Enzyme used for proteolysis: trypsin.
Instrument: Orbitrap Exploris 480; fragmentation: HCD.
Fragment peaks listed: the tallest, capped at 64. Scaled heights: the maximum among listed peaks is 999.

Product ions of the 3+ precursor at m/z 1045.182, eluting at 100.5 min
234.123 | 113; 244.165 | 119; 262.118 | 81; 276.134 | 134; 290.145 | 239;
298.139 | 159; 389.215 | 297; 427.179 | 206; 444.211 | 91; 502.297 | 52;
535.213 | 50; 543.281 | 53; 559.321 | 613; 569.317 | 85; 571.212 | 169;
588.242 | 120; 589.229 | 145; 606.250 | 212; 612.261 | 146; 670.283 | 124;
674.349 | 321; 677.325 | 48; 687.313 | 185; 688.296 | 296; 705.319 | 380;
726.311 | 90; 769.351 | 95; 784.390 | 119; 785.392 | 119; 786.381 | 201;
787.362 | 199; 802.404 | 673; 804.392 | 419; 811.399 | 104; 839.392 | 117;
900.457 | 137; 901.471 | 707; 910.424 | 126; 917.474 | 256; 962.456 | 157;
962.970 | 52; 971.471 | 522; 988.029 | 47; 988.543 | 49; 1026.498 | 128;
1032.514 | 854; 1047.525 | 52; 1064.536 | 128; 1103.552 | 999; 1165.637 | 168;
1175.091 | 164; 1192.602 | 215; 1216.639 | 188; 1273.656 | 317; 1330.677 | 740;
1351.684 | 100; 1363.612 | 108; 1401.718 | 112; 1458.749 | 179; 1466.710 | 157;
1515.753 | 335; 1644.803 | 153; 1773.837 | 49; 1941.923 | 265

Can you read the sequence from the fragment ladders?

Precursor record: m/z 1045.182 | charge 3+ | neutral mass 3132.524 Da.

The y ions, taken from the C-terminus, build up from water plus a proton (19.018):
y2 290.145: +271.127 = a gap that may be D + R (this step gives no order)
y3 389.215: +99.070 = V
y4 502.297: +113.082 = L/I
y5 559.321: +57.024 = G
y6 674.349: +115.028 = D
y7 802.404: +128.055 = Q
y8 901.471: +99.067 = V
y9 1032.514: +131.043 = M
y10 1103.552: +71.038 = A
y11 1216.639: +113.087 = L/I
y12 1273.656: +57.017 = G
y13 1330.677: +57.021 = G
y14 1401.718: +71.041 = A
y15 1458.749: +57.031 = G
y16 1515.753: +57.004 = G
y17 1644.803: +129.050 = E
y18 1773.837: +129.034 = E
y20 1941.923: +168.086 = a gap that may be A + P (this step gives no order)
Spacing between the final y ion and MH+: 1191.61 = an unassigned stretch

Take a proton (1.007) as the start and read the b series from the N-terminus:
b2 262.118: +261.111 = a gap that may be F + N (this step gives no order)
b(n) 535.213: +273.095 = a gap that may be S + W (this step gives no order)
b(n) 606.250: +71.037 = A
b(n) 705.319: +99.069 = V
b(n) 804.392: +99.073 = V
b(n) 917.474: +113.082 = L/I
b(n) 1064.536: +147.062 = F
b(n) 1192.602: +128.066 = Q

These steps get as far as {261.111}{273.095}AVVLFQ{168.086}EEGGAGGLAMVQDGLV{271.127}, leaving the gaps open. L is written for L/I.

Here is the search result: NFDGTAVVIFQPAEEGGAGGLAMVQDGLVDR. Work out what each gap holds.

NF weighs 261.111, for the gap of 261.111.
DGT weighs 273.096, for the gap of 273.095.
PA weighs 168.090, for the gap of 168.086.
DR weighs 271.128, for the gap of 271.127.
Total: 3132.519 Da calculated, 3132.524 Da from the precursor.

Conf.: confident
Interpreted peaks: 234.123 = a2; 262.118 = b2; 276.134 = FQ internal; 290.145 = y2; 298.139 = PAE internal; 389.215 = y3; 427.179 = PAEE internal; 502.297 = y4; 535.213 = b5; 543.281 = y10-18^2; 559.321 = y5; 588.242 = b6-18; 589.229 = b6-17; 606.250 = b6; 674.349 = y6; 677.325 = a7; 687.313 = b7-18; 688.296 = b7-17; 705.319 = b7; 784.390 = y7-18; 785.392 = y7-18+i; 786.381 = b8-18; 787.362 = b8-17; 802.404 = y7; 804.392 = b8; 900.457 = b9-17; 901.471 = y8; 917.474 = b9; 962.456 = y20-18^2; 962.970 = y20-17^2; 971.471 = y20^2; 1026.498 = y21-18^2; 1032.514 = y9; 1047.525 = b10-17; 1064.536 = b10; 1103.552 = y10; 1192.602 = b11; 1216.639 = y11; 1273.656 = y12; 1330.677 = y13; 1401.718 = y14; 1458.749 = y15; 1515.753 = y16; 1644.803 = y17; 1773.837 = y18; 1941.923 = y20